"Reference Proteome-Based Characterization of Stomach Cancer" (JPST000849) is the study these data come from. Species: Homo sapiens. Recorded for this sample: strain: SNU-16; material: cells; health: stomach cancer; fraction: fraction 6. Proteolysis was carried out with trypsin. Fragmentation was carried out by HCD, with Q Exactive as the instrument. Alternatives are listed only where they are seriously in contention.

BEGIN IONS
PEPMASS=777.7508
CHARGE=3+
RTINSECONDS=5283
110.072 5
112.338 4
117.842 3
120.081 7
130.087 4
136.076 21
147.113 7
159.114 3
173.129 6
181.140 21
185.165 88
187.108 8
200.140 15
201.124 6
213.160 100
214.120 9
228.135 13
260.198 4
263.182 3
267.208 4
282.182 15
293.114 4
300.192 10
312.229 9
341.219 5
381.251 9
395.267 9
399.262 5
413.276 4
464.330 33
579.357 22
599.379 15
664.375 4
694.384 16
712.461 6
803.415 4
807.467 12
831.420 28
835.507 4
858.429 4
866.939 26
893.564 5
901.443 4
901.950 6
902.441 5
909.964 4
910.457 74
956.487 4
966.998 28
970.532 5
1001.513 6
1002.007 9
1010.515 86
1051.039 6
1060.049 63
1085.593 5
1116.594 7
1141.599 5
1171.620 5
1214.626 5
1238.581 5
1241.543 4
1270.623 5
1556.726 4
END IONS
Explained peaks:
181.140: y1 +R[+6.0201]
464.330: y4 +ALV
579.357: y5 +D
694.384: y6 +D
807.467: y7 +L
970.532: y8 +Y
1141.599: y10 +GN
831.420: y15++
866.939: y16++ +A
910.457: y17++ +S
966.998: y18++ +L
1010.515: y19++ +S
1060.049: y20++ +V
1116.594: y21++ +L
213.160: b2 +VL
312.229: b3 +V
399.262: b4 +S
599.379: b6 +LS
263.182: y2-NH3
858.429: y16-NH3++
901.443: y17-H2O++
901.950: y17-NH3++
1001.513: y19-H2O++
1002.007: y19-NH3++
1051.039: y20-H2O++
381.251: b4-H2O
185.165: a2
159.114: internal VS-CO
173.129: internal SL-CO
187.108: internal VS
201.124: internal SL
282.182: internal LVS-H2O
300.192: internal LVS
413.276: internal LVSL
136.076: imm Y
Sequence: VLVSLSAGGR[+6.0201]DEGNYLDDALVR[+6.0201]
Reliability: 99%
Alternatives: none found
Modifications: a heavy SILAC label on R10 and a heavy SILAC label on R22
Molecular formula: C87[13C]12H163N29O35
Precursor mass error: +1.6 ppm
Share of listed intensity explained: 82%
Cleavages seen: 14 of 21
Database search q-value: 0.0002
From protein: Annexin A4 (ANXA4, P09525)